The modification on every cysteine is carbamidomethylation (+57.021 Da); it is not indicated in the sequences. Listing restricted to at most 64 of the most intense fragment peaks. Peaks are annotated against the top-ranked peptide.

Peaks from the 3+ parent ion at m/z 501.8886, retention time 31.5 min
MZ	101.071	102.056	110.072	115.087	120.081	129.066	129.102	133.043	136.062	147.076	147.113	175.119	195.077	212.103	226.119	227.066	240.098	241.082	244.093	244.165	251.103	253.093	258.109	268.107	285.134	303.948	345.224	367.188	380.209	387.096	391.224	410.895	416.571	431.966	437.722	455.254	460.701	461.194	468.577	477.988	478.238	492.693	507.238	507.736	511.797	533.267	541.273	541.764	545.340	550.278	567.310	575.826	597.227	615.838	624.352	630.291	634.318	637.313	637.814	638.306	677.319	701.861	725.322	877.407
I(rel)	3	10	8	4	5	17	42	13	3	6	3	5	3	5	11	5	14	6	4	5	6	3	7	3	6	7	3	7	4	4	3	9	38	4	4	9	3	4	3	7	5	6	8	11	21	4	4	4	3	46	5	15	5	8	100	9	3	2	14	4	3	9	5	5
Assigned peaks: 101.071 (imm. Q), 102.056 (a1), 133.043 (imm. C(cam)), 175.119 (y1), 227.066 (b2-H2O), 345.224 (y3), 367.188 (y9^3), 380.209 (y6^2), 387.096 (b3-H2O), 437.722 (y7^2), 541.273 (y9-H2O^2), 541.764 (y9-NH3^2), 550.278 (y9^2), 630.291 (y10^2)
Likeliest peptide: EDCPQDREELGR
Assignment confidence: 0.99
Alternative assignments: none found
Chemical formula: C58H94N20O25S
Cleavages seen: 6 of 11
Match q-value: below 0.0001
Organism: Mus musculus
Residues the ladder does not order: E1-D2, P4-Q5, R7-E9, L10-G11

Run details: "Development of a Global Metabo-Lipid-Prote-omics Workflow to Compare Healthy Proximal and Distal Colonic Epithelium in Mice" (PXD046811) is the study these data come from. Species sampled: Mus musculus. Experimental condition: genotype: wild type; health: healthy. Proteolytic enzyme: trypsin. Data were collected with HCD fragmentation on Q Exactive HF-X.